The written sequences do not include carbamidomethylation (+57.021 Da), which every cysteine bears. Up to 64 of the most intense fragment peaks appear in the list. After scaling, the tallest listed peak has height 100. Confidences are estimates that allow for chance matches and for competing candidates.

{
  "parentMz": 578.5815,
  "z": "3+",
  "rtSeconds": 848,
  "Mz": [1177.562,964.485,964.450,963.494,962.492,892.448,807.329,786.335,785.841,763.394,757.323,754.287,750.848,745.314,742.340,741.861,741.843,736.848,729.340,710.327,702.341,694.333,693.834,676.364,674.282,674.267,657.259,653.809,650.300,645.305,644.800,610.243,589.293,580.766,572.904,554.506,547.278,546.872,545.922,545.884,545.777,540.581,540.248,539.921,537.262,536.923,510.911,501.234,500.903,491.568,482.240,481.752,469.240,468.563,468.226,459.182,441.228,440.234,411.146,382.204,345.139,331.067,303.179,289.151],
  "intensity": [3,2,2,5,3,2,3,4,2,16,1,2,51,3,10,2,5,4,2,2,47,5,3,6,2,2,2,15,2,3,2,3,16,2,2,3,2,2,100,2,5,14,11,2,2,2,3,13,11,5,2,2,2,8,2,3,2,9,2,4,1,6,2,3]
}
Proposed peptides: {"YS(+79.97)PESQAQSVHHQR": "99%"}
PTMs: phosphorylation on S2
Monoisotopic mass: 1732.7319 Da
Precursor error: -5.3 ppm
Matched intensity: 60%
Organism: Homo sapiens
Measured neutral mass: 1732.723 Da
Residues the ladder does not order: A7-Q8, Q13-R14
Peak labels:
- 289.15: y4^2
- 303.18: y2
- 331.07: b2
- 345.14: int ESQ
- 382.20: y6^2
- 440.23: y3
- 459.18: b4-H3PO4
- 468.56: y12^3
- 481.75: y8^2
- 537.26: y9-NH3^2
- 545.78: y9^2
- 545.92: precursor-H3PO4^3
- 572.90: precursor-NH3^3
- 589.29: y10^2
- 644.80: y11-H2O^2
- 645.31: y11-NH3^2
- 653.81: y11^2
- 674.28: b6-H3PO4
- 676.36: y5
- 693.83: y12-NH3^2
- 702.34: y12^2
- 736.85: y13-H3PO4^2
- 745.31: b7-H3PO4
- 763.39: y6
- 785.84: y13^2
- 962.49: y8
- 1177.56: y10

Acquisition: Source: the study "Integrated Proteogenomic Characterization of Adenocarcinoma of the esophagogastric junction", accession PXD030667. The sample material stems from Homo sapiens. The proteins were cleaved with trypsin. Instrument = autoflex.